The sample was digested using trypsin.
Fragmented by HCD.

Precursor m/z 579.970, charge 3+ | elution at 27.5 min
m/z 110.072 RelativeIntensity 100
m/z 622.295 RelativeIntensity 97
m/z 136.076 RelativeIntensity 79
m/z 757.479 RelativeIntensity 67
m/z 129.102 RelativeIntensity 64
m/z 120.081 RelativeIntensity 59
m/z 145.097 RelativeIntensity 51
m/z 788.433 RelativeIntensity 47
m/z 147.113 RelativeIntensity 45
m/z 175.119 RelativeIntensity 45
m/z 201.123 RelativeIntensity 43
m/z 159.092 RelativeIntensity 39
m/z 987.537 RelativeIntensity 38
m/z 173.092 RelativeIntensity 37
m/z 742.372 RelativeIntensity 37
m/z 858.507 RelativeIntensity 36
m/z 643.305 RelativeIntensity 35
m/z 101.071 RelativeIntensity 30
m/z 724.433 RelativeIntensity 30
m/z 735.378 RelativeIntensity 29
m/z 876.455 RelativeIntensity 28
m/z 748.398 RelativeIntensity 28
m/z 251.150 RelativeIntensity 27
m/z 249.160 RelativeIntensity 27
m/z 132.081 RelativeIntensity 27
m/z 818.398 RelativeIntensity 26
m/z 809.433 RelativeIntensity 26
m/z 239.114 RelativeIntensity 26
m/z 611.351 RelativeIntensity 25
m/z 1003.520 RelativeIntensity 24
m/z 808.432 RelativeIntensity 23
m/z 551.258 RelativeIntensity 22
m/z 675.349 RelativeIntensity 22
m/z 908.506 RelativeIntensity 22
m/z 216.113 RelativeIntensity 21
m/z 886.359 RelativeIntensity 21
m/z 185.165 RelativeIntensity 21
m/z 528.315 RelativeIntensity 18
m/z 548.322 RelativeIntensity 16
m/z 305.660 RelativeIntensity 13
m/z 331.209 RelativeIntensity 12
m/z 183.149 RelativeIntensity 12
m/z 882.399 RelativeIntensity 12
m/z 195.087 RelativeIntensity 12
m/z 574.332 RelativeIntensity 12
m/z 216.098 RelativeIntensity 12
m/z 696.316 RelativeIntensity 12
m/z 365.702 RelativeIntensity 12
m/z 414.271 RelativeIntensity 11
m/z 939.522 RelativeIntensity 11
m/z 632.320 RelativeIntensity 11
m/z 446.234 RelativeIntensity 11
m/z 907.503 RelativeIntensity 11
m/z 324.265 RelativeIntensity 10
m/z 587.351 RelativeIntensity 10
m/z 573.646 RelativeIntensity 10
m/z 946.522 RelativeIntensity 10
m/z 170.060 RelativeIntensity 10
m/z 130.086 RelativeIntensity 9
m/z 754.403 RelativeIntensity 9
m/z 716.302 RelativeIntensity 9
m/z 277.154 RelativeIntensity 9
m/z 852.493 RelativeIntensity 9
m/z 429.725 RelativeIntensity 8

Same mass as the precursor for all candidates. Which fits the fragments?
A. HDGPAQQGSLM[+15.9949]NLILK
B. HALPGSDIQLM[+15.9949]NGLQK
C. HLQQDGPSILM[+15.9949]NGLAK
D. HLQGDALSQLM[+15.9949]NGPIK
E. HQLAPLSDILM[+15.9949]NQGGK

D, namely HLQGDALSQLM[+15.9949]NGPIK. Matched b and y ion counts: 1 for A, 1 for B, 3 for C, 10 for D and 3 for E.

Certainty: 99%
Assigned peaks:
| m/z | ion |
|---|---|
| 101.071 | immonium Q |
| 110.072 | immonium H |
| 129.102 | y1-H2O |
| 130.086 | y1-NH3 |
| 147.113 | y1 |
| 251.150 | b2 |
| 414.271 | y4 |
| 528.315 | y5 |
| 551.258 | b5 |
| 611.351 | y6-CH4SO |
| 622.295 | b6 |
| 675.349 | y6 |
| 724.433 | y7-CH4SO |
| 735.378 | b7 |
| 788.433 | y7 |
| 852.493 | y8-CH4SO |
| 939.522 | y9-CH4SO |
| 1003.520 | y9 |